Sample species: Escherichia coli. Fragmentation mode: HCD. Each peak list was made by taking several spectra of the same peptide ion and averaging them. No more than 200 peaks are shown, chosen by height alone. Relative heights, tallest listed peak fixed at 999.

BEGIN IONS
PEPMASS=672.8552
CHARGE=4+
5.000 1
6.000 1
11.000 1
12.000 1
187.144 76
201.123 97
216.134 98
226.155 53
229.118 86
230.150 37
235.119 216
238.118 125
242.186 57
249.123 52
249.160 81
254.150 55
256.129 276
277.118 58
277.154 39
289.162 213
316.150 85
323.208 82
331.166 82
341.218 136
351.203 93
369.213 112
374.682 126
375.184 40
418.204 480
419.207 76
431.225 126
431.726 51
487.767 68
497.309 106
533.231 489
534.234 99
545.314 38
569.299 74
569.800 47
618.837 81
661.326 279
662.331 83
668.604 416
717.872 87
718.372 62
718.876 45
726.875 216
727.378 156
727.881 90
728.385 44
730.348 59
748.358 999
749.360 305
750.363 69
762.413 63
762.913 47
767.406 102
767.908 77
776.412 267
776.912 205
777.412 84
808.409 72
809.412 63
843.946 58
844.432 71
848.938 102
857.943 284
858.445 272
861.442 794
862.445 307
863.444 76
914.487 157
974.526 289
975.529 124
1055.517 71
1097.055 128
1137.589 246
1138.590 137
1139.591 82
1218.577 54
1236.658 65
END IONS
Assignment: PGTIKPHTKFESEVYILSKDEGGR
How sure: confident, 99%
Mods: none
Chemical formula: C120H190N32O38
Calculated mass: 2687.3919 Da
Backbone bonds with an ion: 13 of 23
Annotated peaks:
201.123 int LS
216.134 int SK
226.155 int KP
229.118 int EV
230.150 int TK
235.119 int PH
238.118 b3-H2O
242.186 int IK
249.123 int FE-CO
249.160 b5++
256.129 b3
277.118 int FE
277.154 int YI
289.162 y3
316.150 int SEV
331.166 y6++
341.218 a4
351.203 b4-H2O
369.213 b4
374.682 y7++
375.184 y7++ M+1
418.204 y4
419.207 y4 M+1
431.225 y8++
431.726 y8++ M+1
487.767 y9++
497.309 b5
533.231 y5
534.234 y5 M+1
545.314 b10-H2O++
569.299 y10++
569.800 y10++ M+1
618.837 b11++
661.326 y6
662.331 y6 M+1
668.604 precursor-NH3++++
717.872 b13-H2O++
718.372 b13-H2O++ M+1
718.876 b13-H2O++ M+2
726.875 b13++
727.378 b13++ M+1
727.881 b13++ M+2
728.385 b13++ M+3
730.348 y7-H2O
748.358 y7
749.360 y7 M+1
750.363 y7 M+2
767.406 b14-H2O++
767.908 b14-H2O++ M+1
776.412 b14++
776.912 b14++ M+1
777.412 b14++ M+2
848.938 b15-H2O++
857.943 b15++
858.445 b15++ M+1
861.442 y8
862.445 y8 M+1
863.444 y8 M+2
914.487 b16++
974.526 y9
975.529 y9 M+1
1137.589 y10
1138.590 y10 M+1
1139.591 y10 M+2